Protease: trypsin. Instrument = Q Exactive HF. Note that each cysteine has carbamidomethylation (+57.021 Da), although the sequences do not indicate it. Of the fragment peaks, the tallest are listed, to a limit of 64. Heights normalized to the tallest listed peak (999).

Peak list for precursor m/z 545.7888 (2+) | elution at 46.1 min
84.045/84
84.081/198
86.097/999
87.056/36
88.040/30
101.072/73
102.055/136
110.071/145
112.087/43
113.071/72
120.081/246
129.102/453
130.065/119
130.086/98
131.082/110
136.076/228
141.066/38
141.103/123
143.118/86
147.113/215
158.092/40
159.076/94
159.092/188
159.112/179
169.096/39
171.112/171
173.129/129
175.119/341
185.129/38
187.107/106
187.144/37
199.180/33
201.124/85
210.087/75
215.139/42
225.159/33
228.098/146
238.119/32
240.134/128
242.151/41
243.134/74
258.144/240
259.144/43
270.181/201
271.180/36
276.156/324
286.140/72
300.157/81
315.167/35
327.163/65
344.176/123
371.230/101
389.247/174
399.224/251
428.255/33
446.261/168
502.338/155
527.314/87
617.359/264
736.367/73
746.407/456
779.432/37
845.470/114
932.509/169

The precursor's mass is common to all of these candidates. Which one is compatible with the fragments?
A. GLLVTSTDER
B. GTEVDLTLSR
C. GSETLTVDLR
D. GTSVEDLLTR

Final answer: D, GTSVEDLLTR. Totals of matched b and y ions: 2 for A, 3 for B, 1 for C and 8 for D.

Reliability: high, 99%
Peaks accounted for:
* 84.045 = Imm-E-H2O
* 86.097 = Imm-L/I
* 88.040 = Imm-D
* 102.055 = Imm-E
* 112.087 = Imm-R-NH3
* 131.082 = a2+
* 141.066 = b2-H2O+
* 158.092 = y1-NH3+
* 159.076 = b2+
* 175.119 = y1+
* 228.098 = b3-H2O+
* 259.144 = y2-NH3+
* 327.163 = b4-H2O+
* 389.247 = y3+
* 502.338 = y4+
* 617.359 = y5+
* 746.407 = y6+
* 845.470 = y7+
* 932.509 = y8+